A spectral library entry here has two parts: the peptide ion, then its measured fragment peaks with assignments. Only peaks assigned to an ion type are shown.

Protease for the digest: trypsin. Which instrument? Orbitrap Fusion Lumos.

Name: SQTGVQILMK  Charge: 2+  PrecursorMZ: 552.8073
[129.102, 0.12] [y1-18]
[130.086, 0.04] [y1-17]
[147.113, 0.10] [y1]
[188.103, 0.04] [a2]
[199.071, 0.07] [b2-17]
[216.097, 0.45] [b2]
[278.153, 0.10] [y2]
[317.145, 0.06] [b3]
[386.202, 0.04] [internal QTGV]
[391.237, 0.10] [y3]
[504.317, 0.09] [y4]
[632.379, 0.17] [y5]
[731.455, 0.06] [y6]
[788.469, 0.46] [y7]
[871.508, 0.04] [y8-18]
[889.515, 1.00] [y8]
[999.568, 0.09] [y9-18]
[1000.547, 0.09] [y9-17]
Probability correct: 99%

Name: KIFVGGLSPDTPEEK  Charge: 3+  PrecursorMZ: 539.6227
[120.081, 0.03] [F immonium]
[129.102, 0.12] [y1-18]
[130.086, 0.02] [y1-17]
[147.112, 0.04] [y1]
[157.097, 0.03] [internal VG]
[171.111, 0.01] [internal GL]
[185.092, 0.04] [internal SP]
[199.107, 0.02] [internal TP]
[213.087, 0.07] [internal PD]
[214.190, 0.01] [a2]
[227.103, 0.04] [internal PE]
[258.144, 0.08] [y2-18]
[261.159, 0.02] [internal IF]
[276.154, 0.11] [y2]
[314.133, 0.05] [internal PDT]
[315.168, 0.04] [internal GGLS]
[328.150, 0.02] [internal TPE]
[356.145, 0.07] [internal PEE]
[361.187, 0.03] [internal FVGG]
[387.187, 0.01] [y3-18]
[389.255, 0.02] [b3]
[401.168, 0.01] [internal SPDT]
[405.198, 0.02] [y3]
[460.325, 0.02] [a4]
[484.238, 0.02] [y4-18]
[488.326, 0.03] [b4]
[502.249, 0.32] [y4]
[545.339, 0.02] [b5]
[574.367, 0.04] [a6]
[602.365, 0.21] [b6]
[669.273, 0.03] [internal PDTPEE]
[687.453, 0.12] [a7]
[697.438, 0.03] [b7-18]
[700.311, 0.05] [y6-18]
[715.449, 0.27] [b7]
[718.325, 0.24] [y6]
[774.489, 0.04] [a8]
[784.471, 0.08] [b8-18]
[797.365, 0.15] [y7-18]
[802.483, 0.15] [b8]
[815.376, 1.00] [y7]
[884.393, 0.04] [y8-18]
[902.409, 0.14] [y8]
[1111.521, 0.04] [y11-18]
Probability correct: 99%

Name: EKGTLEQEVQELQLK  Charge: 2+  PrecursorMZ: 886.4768
[101.071, 0.09] [Q immonium]
[129.102, 0.54] [y1-18]
[130.086, 0.12] [y1-17]
[147.112, 0.30] [y1]
[240.134, 0.22] [b2-18]
[260.196, 0.34] [y2]
[315.165, 0.11] [b3]
[371.229, 0.15] [y3-17]
[388.256, 0.09] [y3]
[501.340, 0.16] [y4]
[630.383, 0.10] [y5]
[740.421, 0.19] [y6-18]
[758.436, 0.11] [y6]
[857.516, 0.10] [y7]
[877.954, 0.09] [precursor-17^2]
[898.411, 1.00] [b8-17]
[986.556, 0.13] [y8]
[1114.606, 0.11] [y9]
[1243.657, 0.25] [y10]
[1514.795, 0.09] [y13]
Probability correct: 99%